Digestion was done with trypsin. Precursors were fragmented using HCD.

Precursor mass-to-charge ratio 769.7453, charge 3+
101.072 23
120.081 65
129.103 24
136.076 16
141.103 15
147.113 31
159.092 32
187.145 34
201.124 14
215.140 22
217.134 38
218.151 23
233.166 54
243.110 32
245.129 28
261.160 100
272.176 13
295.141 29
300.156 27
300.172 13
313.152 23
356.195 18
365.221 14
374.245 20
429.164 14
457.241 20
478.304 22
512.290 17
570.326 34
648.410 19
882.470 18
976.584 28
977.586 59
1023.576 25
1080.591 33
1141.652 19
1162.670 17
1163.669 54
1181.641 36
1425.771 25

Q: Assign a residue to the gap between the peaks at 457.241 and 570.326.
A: Measured gap 113.085 versus residue mass 113.084: a match to leucine or isoleucine (L/I).

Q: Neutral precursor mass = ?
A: 2306.214 Da. Working: subtract the proton mass 1.00728 from the m/z, then multiply by 3.

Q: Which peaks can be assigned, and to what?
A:
* 147.113 = y1 +K
* 218.151 = y2 +A
* 365.221 = y3 +F
* 478.304 = y4 +L
* 648.410 = y6 +AV
* 1023.576 = y9 +PFM
* 512.290 = y9(2+)
* 1080.591 = y10 +G
* 1181.641 = y11 +T
* 1425.771 = y13 +PF
* 215.140 = b2 +TL
* 457.241 = b4 +NQ
* 570.326 = b5 +L
* 882.470 = b8 +PSQ
* 129.103 = y1-H2O
* 201.124 = y2-NH3
* 187.145 = a2
* 295.141 = int PSQ-H2O
* 313.152 = int PSQ
* 356.195 = int LNQ
* 101.072 = Q immonium
* 120.081 = F immonium

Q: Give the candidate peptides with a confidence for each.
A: TLNQLPSQPFTGPFMAVLFAK
Est. probability: 99%

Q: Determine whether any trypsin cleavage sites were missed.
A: Zero.